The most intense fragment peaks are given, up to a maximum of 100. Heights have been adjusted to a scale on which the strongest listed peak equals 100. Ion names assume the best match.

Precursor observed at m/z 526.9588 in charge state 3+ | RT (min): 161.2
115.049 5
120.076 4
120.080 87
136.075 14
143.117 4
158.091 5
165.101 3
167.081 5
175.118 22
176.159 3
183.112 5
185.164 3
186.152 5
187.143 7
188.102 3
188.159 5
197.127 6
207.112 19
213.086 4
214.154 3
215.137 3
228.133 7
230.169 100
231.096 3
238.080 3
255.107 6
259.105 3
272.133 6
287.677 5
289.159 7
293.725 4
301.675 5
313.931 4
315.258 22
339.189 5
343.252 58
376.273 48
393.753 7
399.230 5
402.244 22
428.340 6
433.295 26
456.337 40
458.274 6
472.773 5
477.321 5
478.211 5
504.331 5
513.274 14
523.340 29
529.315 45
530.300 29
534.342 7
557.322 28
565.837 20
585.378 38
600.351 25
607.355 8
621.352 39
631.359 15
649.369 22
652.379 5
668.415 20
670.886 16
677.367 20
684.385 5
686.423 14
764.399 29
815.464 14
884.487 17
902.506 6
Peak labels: 175.12 = y1 +R | 289.16 = y2 +N | 402.24 = y3 +L | 530.30 = y4 +Q | 677.37 = y5 +F | 339.19 = y5++ | 764.40 = y6 +S | 343.25 = b1 +(+229.16)-L | 456.34 = b2 +L | 585.38 = b3 +E | 686.42 = b4 +T | 815.46 = b5 +E | 902.51 = b6 +S | 158.09 = y1-NH3 | 272.13 = y2-NH3 | 513.27 = y4-NH3 | 668.42 = b4-H2O | 884.49 = b6-H2O | 315.26 = a1 | 428.34 = a2 | 213.09 = int(ET-H2O) | 228.13 = int(LN) | 231.10 = int(ET) | 120.08 = imm(F) | 230.17 = whole tag
Candidate: (+229.16)-LLETESFQLNR
Confidence: 0.99
Alternative assignments: none close
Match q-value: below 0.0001
Measured neutral mass: 1577.855 Da
Order not fixed by the main ion series: none

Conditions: Organisms in this study: Mus musculus and Rattus norvegicus. The digest was prepared with trypsin. For these measurements the instrument was Q Exactive HF.